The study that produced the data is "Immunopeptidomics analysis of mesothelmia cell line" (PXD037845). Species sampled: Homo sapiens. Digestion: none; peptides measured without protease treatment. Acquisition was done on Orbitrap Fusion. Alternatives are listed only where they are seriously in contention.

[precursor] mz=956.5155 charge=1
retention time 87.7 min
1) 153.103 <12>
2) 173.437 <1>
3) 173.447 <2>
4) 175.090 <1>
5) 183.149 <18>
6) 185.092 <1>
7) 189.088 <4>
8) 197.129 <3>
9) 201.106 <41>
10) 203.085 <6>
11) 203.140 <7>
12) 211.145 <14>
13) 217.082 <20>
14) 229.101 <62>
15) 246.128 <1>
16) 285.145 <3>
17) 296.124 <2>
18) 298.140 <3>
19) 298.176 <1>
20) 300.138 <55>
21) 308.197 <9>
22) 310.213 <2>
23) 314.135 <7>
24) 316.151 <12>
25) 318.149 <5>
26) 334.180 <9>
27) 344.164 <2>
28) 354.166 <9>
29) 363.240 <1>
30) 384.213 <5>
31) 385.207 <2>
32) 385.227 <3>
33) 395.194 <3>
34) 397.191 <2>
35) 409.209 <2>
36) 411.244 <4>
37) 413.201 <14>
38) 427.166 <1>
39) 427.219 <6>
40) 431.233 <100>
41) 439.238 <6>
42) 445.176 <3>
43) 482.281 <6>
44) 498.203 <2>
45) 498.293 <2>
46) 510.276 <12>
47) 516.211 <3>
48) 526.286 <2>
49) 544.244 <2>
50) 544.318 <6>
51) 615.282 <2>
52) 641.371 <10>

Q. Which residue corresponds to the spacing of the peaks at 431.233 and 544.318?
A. A difference of 113.085 is observed; it matches leucine or isoleucine (L/I), residue mass 113.084.

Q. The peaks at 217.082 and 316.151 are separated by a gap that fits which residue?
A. A gap of 99.069 fits valine (V), residue mass 99.068.

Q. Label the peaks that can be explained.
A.
203.140  y2
334.180  y3
431.233  y4
544.318  y5
641.371  y6
217.082  b2
316.151  b3
413.201  b4
526.286  b5
395.194  b4-18
189.088  a2
385.207  a4
498.293  a5
300.138  int(PMA)
308.197  int(PLP)
310.213  int(VPL)
439.238  int(PLPM)
510.276  int(PLPMA)

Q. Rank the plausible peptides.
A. SEVPLPMAI (prob. 99%)

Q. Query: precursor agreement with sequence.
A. Referenced to the computed m/z of 956.5121, the error is +3.5 ppm.